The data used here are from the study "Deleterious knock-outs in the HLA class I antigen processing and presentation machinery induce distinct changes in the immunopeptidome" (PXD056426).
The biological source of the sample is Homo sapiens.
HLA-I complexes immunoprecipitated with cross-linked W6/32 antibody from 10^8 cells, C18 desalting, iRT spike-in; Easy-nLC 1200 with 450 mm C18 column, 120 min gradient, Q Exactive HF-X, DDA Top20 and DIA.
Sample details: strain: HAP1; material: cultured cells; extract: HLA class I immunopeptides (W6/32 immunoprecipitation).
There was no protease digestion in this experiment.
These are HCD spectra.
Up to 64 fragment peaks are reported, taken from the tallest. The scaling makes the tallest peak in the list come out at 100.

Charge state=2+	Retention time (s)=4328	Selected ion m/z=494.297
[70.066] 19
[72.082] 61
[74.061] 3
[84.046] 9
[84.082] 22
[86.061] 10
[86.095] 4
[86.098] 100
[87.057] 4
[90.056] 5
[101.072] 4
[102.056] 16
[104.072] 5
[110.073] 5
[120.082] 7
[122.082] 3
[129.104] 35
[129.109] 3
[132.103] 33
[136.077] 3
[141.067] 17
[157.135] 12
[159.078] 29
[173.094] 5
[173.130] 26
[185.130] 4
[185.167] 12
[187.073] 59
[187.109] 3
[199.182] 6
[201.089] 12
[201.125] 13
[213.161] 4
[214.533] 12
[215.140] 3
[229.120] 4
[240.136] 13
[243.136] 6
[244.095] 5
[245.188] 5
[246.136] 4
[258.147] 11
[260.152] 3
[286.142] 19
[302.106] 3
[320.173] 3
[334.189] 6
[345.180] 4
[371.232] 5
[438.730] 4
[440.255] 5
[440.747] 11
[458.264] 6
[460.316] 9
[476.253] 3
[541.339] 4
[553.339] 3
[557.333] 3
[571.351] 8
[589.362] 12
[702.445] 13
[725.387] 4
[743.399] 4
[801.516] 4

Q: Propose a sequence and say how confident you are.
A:
* GEVLEKSLL (0.99)

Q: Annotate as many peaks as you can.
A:
72.082: imm(V)
84.046: imm(E-18)
84.082: imm(K-17)
86.098: imm(L/I)
102.056: imm(E)
132.103: y1
159.078: a2
173.130: SL-28 internal
185.167: VL-28 internal
187.073: b2
201.125: SL internal
213.161: VL internal
215.140: LE-28 internal
229.120: EV internal
243.136: LE internal
245.188: y2
258.147: a3
286.142: b3
320.173: b6-17^2
345.180: EKS internal
371.232: LEK internal
458.264: LEKS internal
460.316: y4
571.351: y5-18
589.362: y5
702.445: y6
725.387: b7-18
743.399: b7
801.516: y7

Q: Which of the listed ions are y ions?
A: y1, y2, y4, y5, y6 and y7.

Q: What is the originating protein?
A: Protein PRRC1 (PRRC1, Q96M27), residues 397 to 405.

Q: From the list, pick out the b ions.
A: b2, b3 and b7.